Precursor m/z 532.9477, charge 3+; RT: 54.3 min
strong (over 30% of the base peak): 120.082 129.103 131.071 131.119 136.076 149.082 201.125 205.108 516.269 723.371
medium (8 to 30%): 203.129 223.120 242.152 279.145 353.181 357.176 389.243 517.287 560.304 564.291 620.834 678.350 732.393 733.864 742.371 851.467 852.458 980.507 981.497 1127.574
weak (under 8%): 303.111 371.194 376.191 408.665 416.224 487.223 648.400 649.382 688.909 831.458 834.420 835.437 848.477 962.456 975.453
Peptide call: LQDIFEKYGNIEK
Certainty: near certain
Error: +1.1 ppm; Intensity explained: 46%; Residues whose order the peaks leave open: G9-N10, I11-K13
What each peak is: 120.082: imm. F | 129.103: y1-H2O | 136.076: imm. Y | 242.152: b2 | 353.181: y6-H2O(2+) | 357.176: b3 | 389.243: y3 | 560.304: y5 | 564.291: y9(2+) | 620.834: y10(2+) | 678.350: y11(2+) | 723.371: y6 | 733.864: y12-NH3(2+) | 742.371: y12(2+) | 851.467: y7 | 980.507: y8 | 1127.574: y9

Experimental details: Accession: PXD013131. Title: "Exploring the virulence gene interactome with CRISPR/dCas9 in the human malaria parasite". Biological source: Plasmodium falciparum 3D7. The study identifies proteins associated with var virulence gene regulatory elements in Plasmodium falciparum by targeting a tagged, catalytically inactive Cas9 to var promoters or introns, cross-linking, and immunoprecipitating chromatin for label-free proteomics. A non-targeted dCas9 strain served as background control, with replicate immunoprecipitations per strain. Formaldehyde cross-linked ring-stage parasites, nuclear chromatin sonicated, anti-HA immunoprecipitation of dCas9-3HA, on-bead trypsin/LysC digestion, C18 StageTip desalting; nanoLC-MS/MS data-dependent label-free on Q Exactive HF-X. Recorded for this sample: strain: 3D7. Digest: trypsin. Instrument used: Q Exactive HF-X. Fragmentation used: HCD.